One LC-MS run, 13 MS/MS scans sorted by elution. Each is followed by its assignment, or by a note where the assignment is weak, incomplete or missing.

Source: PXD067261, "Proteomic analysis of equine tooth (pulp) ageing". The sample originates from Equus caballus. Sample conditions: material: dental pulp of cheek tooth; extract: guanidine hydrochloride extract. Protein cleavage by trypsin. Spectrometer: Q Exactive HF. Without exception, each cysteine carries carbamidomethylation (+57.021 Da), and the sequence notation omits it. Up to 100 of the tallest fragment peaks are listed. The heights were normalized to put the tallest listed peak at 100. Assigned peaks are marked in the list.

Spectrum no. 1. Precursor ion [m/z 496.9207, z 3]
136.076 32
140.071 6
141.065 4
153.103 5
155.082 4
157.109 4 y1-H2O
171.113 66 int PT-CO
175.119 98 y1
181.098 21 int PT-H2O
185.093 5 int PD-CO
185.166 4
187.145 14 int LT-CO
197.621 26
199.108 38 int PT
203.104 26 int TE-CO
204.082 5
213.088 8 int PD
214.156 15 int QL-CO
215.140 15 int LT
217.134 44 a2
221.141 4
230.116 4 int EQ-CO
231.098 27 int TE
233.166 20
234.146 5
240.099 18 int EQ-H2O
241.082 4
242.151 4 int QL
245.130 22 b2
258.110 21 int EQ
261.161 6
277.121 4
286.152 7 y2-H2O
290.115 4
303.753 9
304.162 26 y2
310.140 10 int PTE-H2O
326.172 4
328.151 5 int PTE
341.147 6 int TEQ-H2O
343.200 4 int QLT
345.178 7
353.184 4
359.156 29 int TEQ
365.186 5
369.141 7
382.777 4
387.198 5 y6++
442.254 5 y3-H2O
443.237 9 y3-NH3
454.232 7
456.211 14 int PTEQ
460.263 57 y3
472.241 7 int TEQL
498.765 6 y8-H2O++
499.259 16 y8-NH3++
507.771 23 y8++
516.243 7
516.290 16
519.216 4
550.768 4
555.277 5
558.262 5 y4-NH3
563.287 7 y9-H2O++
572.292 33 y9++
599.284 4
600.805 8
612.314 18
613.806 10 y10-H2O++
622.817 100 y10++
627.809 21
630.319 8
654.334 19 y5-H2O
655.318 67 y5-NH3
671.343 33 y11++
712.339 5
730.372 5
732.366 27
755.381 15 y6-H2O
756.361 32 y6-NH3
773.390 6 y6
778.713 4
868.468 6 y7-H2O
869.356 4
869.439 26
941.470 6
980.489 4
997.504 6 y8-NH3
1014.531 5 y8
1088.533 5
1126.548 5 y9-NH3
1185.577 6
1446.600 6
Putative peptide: FPTEQLTPDRER - confident, 99%
PTMs: none
Calculated mass: 1487.7369 Da
Backbone bonds with an ion: 8 of 11
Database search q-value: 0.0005
Source protein: Myeloperoxidase (MPO, F7BZ88)
Organism: Equus caballus
Order not fixed by the main ion series: Q5-L6, T7-D9

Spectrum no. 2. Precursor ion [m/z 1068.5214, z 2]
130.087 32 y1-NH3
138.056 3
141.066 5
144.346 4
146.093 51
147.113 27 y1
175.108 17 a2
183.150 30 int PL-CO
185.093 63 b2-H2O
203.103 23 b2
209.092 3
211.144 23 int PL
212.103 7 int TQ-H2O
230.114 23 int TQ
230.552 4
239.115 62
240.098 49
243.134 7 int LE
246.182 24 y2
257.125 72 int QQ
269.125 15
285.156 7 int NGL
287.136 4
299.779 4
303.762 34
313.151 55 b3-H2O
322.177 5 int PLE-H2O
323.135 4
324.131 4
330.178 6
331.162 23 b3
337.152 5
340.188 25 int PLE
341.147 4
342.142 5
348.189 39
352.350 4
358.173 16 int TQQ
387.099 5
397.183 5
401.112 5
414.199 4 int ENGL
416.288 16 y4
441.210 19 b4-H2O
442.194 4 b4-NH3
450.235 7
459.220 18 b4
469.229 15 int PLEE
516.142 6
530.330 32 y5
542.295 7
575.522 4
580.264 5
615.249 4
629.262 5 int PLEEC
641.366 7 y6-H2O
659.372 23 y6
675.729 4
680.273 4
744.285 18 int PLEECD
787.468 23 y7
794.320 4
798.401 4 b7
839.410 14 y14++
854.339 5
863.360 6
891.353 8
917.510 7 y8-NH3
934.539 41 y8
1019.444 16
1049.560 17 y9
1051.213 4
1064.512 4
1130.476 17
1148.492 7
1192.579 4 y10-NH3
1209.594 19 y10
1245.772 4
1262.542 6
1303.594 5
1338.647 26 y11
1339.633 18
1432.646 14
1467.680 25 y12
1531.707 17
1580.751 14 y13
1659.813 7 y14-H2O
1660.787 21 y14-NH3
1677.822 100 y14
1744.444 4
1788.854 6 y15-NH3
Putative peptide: TTQQPLEECDFKENGLVK - confident, 99%
PTMs: only the fixed ones
Calculated mass: 2135.0205 Da
Backbone bonds with an ion: 15 of 17
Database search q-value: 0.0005
Order not fixed by the main ion series: G15-L16

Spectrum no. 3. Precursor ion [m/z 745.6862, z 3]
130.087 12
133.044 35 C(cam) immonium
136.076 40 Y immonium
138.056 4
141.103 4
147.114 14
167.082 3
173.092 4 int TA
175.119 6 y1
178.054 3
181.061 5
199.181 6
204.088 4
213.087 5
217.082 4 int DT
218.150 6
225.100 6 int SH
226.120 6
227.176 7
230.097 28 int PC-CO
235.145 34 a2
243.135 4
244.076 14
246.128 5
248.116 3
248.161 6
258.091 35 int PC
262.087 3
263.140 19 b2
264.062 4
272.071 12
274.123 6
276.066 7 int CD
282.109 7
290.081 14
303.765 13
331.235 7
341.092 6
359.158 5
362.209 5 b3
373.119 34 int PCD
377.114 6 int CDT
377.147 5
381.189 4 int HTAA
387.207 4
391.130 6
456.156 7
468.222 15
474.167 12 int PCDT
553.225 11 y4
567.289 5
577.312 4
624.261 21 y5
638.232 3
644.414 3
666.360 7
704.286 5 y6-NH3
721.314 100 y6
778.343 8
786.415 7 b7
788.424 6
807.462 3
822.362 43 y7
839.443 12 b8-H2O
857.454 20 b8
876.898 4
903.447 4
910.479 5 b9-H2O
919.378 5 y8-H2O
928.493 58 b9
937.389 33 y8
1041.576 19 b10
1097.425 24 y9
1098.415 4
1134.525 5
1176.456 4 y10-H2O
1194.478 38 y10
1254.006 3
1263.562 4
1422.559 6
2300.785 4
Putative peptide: YVVVSHTAAIPCDTPASCMR - confident, 99%
PTMs: only the fixed ones
Calculated mass: 2234.0282 Da
Backbone bonds with an ion: 13 of 19
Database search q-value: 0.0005
Source protein: Peptidoglycan-recognition protein (LOC100071074, F6QB61)
Organism: Equus caballus
Order not fixed by the main ion series: Y1-V2, V4-T7, S17-M19

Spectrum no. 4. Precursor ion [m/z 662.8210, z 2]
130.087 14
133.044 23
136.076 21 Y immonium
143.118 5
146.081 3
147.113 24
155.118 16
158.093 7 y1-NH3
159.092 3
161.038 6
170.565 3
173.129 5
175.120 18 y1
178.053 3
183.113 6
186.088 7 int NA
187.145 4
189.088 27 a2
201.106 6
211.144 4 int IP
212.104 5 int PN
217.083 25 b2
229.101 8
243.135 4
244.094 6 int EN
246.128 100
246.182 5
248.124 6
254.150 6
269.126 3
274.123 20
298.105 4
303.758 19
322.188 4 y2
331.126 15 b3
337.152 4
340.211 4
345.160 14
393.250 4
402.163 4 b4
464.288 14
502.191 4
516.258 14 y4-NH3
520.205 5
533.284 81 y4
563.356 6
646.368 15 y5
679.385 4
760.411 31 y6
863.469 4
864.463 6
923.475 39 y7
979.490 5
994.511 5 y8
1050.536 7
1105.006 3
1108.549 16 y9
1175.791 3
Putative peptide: SENAYNIPNFR - confident, 99%
PTMs: none
Calculated mass: 1323.6208 Da
Backbone bonds with an ion: 8 of 10
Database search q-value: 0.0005
Order not fixed by the main ion series: S1-E2, P8-N9
Probably mixed in: CLADGAGDVAFVK [z=2] - y1 147.11 | y2 246.18 | b2 274.12 | b3 345.16 | y3 393.25 | y4 464.29 | y5 563.36 | y9 863.47

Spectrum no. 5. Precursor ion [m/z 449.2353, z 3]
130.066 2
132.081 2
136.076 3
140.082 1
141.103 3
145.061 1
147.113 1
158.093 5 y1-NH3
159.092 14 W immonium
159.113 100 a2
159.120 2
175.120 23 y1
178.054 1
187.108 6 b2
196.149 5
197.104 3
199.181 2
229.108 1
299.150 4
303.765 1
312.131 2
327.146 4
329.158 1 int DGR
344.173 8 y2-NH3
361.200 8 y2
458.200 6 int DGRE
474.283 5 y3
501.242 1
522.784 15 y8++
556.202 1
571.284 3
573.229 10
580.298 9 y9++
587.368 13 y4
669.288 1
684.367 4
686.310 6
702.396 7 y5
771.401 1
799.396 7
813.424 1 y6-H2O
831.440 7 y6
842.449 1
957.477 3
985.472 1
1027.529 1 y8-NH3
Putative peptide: SVDGREDLIWR - confident, 99%
PTMs: none
Calculated mass: 1344.6786 Da
Backbone bonds with an ion: 8 of 10
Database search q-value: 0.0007
Source protein: Lactotransferrin (LTF, O77811)
Organism: Equus caballus
Order not fixed by the main ion series: S1-V2, G4-R5

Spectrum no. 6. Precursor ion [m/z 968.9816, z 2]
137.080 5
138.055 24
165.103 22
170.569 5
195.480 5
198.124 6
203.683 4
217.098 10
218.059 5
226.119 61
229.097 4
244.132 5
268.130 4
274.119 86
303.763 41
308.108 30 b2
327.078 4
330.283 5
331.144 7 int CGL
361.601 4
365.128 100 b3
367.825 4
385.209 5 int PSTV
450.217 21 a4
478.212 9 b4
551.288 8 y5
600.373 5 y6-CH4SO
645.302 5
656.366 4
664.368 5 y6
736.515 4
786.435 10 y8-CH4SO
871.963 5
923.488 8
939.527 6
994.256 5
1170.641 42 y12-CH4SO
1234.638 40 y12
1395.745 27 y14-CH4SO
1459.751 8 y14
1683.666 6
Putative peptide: FCGLPQPSTVGELGTVM(ox)K - fairly confident, 90%
PTMs: oxidation on M17
Calculated mass: 1935.9434 Da
Backbone bonds with an ion: 6 of 17
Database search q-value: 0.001
Source protein: Myeloperoxidase (MPO, F7BZ88)
Organism: Equus caballus
Order not fixed by the main ion series: F1-C2, P5-Q6, P7-E12, G14-K18

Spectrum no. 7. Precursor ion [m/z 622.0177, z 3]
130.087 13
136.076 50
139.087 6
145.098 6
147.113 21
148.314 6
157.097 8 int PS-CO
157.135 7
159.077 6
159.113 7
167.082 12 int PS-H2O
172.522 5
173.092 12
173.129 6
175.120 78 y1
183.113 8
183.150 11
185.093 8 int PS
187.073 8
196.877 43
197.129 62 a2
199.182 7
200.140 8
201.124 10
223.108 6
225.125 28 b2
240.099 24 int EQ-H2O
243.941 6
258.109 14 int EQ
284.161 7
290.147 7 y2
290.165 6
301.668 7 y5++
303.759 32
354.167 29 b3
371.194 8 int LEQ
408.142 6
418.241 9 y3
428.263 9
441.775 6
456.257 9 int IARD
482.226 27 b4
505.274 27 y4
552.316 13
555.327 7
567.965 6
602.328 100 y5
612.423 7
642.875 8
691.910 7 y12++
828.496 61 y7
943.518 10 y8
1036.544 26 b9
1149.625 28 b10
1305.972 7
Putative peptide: (pyro)-QLEQVIARDLLPSKDR - confident, 99%
PTMs: cyclisation to pyroglutamate on the N-terminus
Calculated mass: 1863.0214 Da
Backbone bonds with an ion: 11 of 15
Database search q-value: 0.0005
Order not fixed by the main ion series: Q1-L2, V5-R8

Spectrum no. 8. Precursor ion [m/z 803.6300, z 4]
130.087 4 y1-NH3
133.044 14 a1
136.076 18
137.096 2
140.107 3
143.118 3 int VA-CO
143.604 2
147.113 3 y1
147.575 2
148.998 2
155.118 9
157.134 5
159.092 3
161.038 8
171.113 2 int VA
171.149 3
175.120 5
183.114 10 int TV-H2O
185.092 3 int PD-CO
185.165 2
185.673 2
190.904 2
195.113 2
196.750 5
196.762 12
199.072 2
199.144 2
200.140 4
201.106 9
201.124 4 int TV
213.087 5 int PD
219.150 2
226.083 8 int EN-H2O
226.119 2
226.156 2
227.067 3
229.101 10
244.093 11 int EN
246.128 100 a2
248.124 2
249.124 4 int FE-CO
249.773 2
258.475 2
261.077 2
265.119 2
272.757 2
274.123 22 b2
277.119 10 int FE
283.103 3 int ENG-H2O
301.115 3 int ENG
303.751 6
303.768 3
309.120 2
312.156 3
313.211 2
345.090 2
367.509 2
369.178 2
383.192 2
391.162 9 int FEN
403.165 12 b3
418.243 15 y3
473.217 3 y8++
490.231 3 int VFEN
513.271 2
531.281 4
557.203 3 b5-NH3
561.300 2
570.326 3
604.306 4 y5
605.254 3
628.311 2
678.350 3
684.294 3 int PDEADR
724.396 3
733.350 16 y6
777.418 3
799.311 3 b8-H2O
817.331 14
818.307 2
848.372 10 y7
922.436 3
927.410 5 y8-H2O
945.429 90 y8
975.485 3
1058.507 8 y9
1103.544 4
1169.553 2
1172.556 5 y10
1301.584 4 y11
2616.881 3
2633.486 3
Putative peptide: CLENGAGDVAFVKDSTVFENLPDEADRDK - fairly confident, 90%
PTMs: only the fixed ones
Calculated mass: 3210.4775 Da
Backbone bonds with an ion: 11 of 28
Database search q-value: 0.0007
Source protein: Lactotransferrin (LTF, O77811)
Organism: Equus caballus
Order not fixed by the main ion series: C1-L2, N4-F18, A25-D26, R27-D28

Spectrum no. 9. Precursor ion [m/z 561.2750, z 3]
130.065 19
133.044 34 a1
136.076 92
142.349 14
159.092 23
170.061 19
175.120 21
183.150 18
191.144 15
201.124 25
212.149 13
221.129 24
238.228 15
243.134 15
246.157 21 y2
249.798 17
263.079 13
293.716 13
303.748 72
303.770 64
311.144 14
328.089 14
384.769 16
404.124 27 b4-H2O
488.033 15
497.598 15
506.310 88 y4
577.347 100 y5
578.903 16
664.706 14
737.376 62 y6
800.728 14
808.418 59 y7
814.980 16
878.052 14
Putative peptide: CSSSPLLEACAFLRA - fairly confident, 90%
PTMs: only the fixed ones
Calculated mass: 1680.7964 Da
Backbone bonds with an ion: 5 of 14
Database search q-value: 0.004
Source protein: Lactotransferrin (LTF, O77811)
Organism: Equus caballus
Order not fixed by the main ion series: C1-E8, F12-L13, R14-A15

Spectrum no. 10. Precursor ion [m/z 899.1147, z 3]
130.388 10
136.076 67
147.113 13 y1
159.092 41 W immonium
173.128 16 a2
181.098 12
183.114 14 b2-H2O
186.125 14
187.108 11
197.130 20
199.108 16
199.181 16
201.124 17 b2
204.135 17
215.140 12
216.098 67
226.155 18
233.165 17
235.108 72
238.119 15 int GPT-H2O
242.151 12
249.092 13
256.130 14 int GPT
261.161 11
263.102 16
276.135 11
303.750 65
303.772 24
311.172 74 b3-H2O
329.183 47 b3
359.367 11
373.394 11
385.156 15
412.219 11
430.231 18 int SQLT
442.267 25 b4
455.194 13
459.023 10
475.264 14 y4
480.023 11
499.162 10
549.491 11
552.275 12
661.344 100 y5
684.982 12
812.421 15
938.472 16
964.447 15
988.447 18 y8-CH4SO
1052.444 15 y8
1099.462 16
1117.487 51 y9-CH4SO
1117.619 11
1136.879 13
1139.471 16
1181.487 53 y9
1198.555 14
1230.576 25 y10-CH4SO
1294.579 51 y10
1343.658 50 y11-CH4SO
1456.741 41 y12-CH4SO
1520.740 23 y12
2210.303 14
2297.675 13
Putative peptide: ISQLTM(ox)MGPTVLLIEM(ox)EDWRGDK - tentative, 50%; ISQLTMM(ox)GPTVLLIEM(ox)EDWRGDK - doubtful, 35%
Localization is not certain.
Source protein: Fibrinogen beta chain (FGB, F6PH38)
Organism: Equus caballus

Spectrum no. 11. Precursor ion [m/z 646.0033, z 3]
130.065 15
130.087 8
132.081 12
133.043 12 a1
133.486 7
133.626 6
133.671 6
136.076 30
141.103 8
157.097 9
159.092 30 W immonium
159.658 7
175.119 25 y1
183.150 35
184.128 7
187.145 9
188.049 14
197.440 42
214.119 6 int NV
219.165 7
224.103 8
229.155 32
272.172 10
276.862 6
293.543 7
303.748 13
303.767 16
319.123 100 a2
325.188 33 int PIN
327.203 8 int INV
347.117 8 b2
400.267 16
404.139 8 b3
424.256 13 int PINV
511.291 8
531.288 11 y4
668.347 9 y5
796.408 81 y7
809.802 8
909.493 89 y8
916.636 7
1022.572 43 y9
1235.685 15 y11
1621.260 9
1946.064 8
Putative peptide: CWGSPINVILGAHNIER - confident, 99%
PTMs: only the fixed ones
Calculated mass: 1934.9785 Da
Backbone bonds with an ion: 9 of 16
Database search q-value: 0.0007
Source protein: Cathepsin G (CTSG, A0A5F5PKL6)
Organism: Equus caballus
Order not fixed by the main ion series: C1-W2, S4-I6, N7-V8, G11-A12, N14-E16

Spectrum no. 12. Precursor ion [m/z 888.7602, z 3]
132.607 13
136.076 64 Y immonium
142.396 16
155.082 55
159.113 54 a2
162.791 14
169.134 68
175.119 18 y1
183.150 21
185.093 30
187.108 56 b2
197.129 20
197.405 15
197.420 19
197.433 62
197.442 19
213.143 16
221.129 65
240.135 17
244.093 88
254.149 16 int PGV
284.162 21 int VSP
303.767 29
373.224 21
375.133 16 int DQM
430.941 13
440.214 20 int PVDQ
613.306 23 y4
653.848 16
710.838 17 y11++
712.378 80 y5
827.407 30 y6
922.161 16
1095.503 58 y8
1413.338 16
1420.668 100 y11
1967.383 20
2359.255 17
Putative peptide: SVSPVDQMFPGVPLDMHDVFQYR - fairly confident, 90%
PTMs: none
Calculated mass: 2663.2512 Da
Backbone bonds with an ion: 7 of 22
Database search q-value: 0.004
Order not fixed by the main ion series: S1-V2, S3-V12, P13-D15, M16-H17, F20-Y22

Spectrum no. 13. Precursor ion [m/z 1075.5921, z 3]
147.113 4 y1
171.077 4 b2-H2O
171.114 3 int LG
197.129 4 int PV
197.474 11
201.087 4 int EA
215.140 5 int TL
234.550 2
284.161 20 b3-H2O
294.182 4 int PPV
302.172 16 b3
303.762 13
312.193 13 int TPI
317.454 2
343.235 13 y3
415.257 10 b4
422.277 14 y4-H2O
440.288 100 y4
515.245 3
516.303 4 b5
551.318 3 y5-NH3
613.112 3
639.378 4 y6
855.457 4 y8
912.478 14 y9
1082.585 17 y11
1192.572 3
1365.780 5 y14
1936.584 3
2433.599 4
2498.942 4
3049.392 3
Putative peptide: STLITDGSTPINLFNTALGLLGLGSEAQPPVK - fairly confident, 90%
PTMs: none
Calculated mass: 3223.7340 Da
Backbone bonds with an ion: 11 of 31
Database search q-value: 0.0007
Source protein: Major vault protein (MVP, F6Q698)
Organism: Equus caballus
Order not fixed by the main ion series: S1-L3, D6-L18, G19-L21, G22-L23, S25-E26, A27-Q28, P30-V31